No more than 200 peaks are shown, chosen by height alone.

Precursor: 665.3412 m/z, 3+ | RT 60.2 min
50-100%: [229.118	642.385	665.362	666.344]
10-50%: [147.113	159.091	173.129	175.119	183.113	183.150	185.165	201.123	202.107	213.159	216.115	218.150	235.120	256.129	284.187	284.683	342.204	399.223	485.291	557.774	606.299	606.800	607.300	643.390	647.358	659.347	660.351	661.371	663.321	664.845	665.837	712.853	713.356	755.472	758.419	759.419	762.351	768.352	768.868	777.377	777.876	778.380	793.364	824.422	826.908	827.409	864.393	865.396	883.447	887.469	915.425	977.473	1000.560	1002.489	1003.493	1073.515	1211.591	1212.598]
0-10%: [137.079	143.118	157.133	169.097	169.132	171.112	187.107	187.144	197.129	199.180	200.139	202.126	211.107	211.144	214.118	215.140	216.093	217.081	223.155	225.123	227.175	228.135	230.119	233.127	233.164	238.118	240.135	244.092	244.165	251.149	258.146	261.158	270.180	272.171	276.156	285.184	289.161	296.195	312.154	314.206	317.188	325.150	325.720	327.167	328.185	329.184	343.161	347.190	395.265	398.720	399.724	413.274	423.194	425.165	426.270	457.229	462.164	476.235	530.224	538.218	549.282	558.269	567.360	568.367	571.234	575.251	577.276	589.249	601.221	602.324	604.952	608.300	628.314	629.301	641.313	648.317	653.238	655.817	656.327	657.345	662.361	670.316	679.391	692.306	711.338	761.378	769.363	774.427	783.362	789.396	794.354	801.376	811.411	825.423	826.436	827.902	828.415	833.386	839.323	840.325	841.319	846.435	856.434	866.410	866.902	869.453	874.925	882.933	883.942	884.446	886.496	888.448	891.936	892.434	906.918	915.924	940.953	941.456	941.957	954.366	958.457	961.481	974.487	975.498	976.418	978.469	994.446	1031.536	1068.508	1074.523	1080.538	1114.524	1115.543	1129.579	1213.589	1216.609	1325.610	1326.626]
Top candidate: LDLVEVNPHLATSEEEAK - 0.99
Chemical formula: C86H140N22O32 | Theoretical neutral mass: 1993.0004 Da | Matched intensity: 35% | Taxon: Mus musculus | Measured neutral mass: 1993.002 Da
Peak annotations:
| m/z | ion |
|---|---|
| 147.113 | y1 |
| 200.139 | y2-H2O |
| 201.123 | a2 |
| 202.126 | a2 isotope |
| 211.107 | b2-H2O |
| 218.150 | y2 |
| 229.118 | b2 |
| 230.119 | b2 isotope |
| 314.206 | a3 |
| 325.150 | internal EVN-H2O |
| 328.185 | internal DLV |
| 329.184 | y3-H2O |
| 342.204 | b3 |
| 343.161 | internal EVN |
| 347.190 | y3 |
| 457.229 | internal DLVE |
| 476.235 | y4 |
| 557.774 | y10++ |
| 606.299 | y11++ |
| 606.800 | y11++ isotope |
| 607.300 | y11++ 2nd isotope |
| 659.347 | precursor-H2O+++ |
| 663.321 | y12++ |
| 692.306 | y6 |
| 712.853 | y13++ |
| 713.356 | y13++ isotope |
| 768.868 | y14-NH3++ |
| 769.363 | y14-NH3++ isotope |
| 777.377 | y14++ |
| 777.876 | y14++ isotope |
| 778.380 | y14++ 2nd isotope |
| 793.364 | y7 |
| 824.422 | b15++ |
| 826.908 | y15++ |
| 827.409 | y15++ isotope |
| 864.393 | y8 |
| 865.396 | y8 isotope |
| 874.925 | y16-NH3++ |
| 883.447 | y16++ |
| 883.942 | y16++ isotope |
| 884.446 | y16++ 2nd isotope |
| 940.953 | y17++ |
| 941.456 | y17++ isotope |
| 941.957 | y17++ 2nd isotope |
| 977.473 | y9 |
| 978.469 | y9 isotope |
| 1114.524 | y10 |
| 1211.591 | y11 |
| 1212.598 | y11 isotope |

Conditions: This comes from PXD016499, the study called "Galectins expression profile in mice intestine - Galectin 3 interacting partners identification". The biological source of the sample is Mus musculus. Recorded for this sample: strain: C57BL/6; material: jejunum enterocytes. The proteins underwent trypsin digestion. Fragmentation was carried out by HCD.